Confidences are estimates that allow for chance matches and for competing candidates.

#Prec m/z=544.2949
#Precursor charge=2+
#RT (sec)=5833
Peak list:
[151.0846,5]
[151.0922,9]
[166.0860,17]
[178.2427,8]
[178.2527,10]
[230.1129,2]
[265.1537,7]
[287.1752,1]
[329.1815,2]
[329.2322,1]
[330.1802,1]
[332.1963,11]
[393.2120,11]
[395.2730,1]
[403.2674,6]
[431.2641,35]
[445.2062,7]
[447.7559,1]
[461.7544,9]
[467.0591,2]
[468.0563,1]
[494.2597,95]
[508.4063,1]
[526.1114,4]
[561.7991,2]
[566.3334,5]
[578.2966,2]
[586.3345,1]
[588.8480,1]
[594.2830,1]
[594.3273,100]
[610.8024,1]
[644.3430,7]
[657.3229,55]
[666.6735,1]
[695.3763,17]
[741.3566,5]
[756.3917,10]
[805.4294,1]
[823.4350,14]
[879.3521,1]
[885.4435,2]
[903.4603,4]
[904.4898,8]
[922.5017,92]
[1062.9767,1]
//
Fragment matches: [(166.0860, "y1"), (230.1129, "TQ internal"), (265.1537, "y2"), (329.1815, "TQV internal"), (332.1963, "b3"), (393.2120, "y3"), (403.2674, "a4"), (431.2641, "b4"), (494.2597, "y4"), (566.3334, "a5"), (594.3273, "b5"), (657.3229, "y5"), (695.3763, "b6"), (756.3917, "y6"), (805.4294, "b7-H2O"), (823.4350, "b7"), (885.4435, "y7-H2O"), (903.4603, "y7"), (904.4898, "b8-H2O"), (922.5017, "b8")]
What it could be:
- ALFVYTQVF	very high
Molecular formula: C55H78N10O13
Mass error: +0.2 ppm
Explained intensity: 85%
Protein: Gem-associated protein 4 (GEMIN4, P57678)
Organism: Homo sapiens

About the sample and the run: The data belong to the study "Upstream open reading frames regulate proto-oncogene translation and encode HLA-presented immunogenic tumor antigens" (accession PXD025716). The sample derives from Homo sapiens. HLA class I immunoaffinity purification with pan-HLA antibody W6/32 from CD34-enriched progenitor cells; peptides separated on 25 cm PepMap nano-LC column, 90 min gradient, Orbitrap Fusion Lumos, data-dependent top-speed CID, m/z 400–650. Sample conditions: material: CD34-enriched hematopoietic progenitor cells from mobilized blood; clinical group: benign (no hematological malignancy); extract: HLA class I peptides (W6/32 immunoaffinity); method: nano-LC-MS/MS, Orbitrap Fusion Lumos, CID, positive. Keep in mind that nobody digested this sample with a protease before measuring it. Precursor fragmentation: CID.